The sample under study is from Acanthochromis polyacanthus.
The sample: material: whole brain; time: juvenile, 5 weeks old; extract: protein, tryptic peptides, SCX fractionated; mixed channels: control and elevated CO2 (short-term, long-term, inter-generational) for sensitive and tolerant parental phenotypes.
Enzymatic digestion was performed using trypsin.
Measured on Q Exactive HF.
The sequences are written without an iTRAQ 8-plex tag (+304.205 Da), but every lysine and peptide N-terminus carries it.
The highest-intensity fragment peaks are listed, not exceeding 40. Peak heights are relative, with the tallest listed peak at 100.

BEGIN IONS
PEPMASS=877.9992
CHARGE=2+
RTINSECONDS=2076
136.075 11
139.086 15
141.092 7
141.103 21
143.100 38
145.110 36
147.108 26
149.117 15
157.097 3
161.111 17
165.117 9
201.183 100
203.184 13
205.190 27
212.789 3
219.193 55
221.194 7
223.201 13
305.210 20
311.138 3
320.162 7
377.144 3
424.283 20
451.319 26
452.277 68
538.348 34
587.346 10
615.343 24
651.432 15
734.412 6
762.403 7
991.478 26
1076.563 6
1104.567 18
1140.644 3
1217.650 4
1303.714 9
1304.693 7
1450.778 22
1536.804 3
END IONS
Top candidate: FYFDNLLSK
Reliability: confident
Chemical formula: C70[13C]14H127N17[15N]2O21; Mass error: -1.5 ppm; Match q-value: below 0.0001; Measured neutral mass: 1753.984 Da; Residues the ladder does not order: D4-N5
Interpreted peaks:
136.075,imm Y
305.210,whole tag
377.144,internal FDN
424.283,a1
451.319,y1
452.277,b1
538.348,y2
587.346,a2
615.343,b2
651.432,y3
734.412,a3
762.403,b3
991.478,b5
1076.563,a6
1104.567,b6
1140.644,y7
1217.650,b7
1303.714,y8
1304.693,b8